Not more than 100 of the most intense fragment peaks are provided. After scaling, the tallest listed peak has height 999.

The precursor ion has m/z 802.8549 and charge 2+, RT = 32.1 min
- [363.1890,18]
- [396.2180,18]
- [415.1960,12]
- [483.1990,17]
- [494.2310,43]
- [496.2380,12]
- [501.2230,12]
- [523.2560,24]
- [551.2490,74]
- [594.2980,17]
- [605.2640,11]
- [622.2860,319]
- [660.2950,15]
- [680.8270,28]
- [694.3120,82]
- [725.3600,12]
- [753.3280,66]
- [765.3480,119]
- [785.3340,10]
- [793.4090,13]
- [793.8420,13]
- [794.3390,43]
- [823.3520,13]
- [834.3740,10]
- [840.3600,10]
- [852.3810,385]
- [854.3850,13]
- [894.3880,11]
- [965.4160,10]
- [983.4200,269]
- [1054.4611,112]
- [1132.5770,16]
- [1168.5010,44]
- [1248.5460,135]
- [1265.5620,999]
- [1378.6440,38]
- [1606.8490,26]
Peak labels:
1265.5620  y12
852.3810  y8
622.2860  b6
983.4200  y9
765.3480  y7
1054.4611  y10
694.3120  y6
551.2490  b5
753.3280  b7
1168.5010  y11
494.2310  y4
794.3390  precursor-NH3++
1378.6440  y13
523.2560  a5
363.1890  y3
793.8420  precursor-H2O++
605.2640  b6-NH3
834.3740  y8-H2O
965.4160  b10-NH3
840.3600  b8
Likeliest peptide: [Gln->pyro-Glu]-QDLPNAMSAAEMTDK
Assignment confidence: confident, 99%
Formula: C65H105N17O26S2
Explained intensity: 88%
Backbone bonds with an ion: 10 of 14
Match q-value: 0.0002
Precursor neutral mass: 1603.695 Da

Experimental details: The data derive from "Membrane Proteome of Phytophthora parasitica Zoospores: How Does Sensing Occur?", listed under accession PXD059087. Sample source (organism): Phytophthora nicotianae. Recorded for this sample: material: zoospore flagella membrane fraction; time: zoospore stage; medium: V8 liquid medium, then 2% water agar for 7 days, zoospores released in water; extract: membrane-enriched (Mem-PER), SDS-PAGE gel band in-gel tryptic digest. Cleavage enzyme: trypsin. Tandem mass spectra were obtained on timsTOF Pro.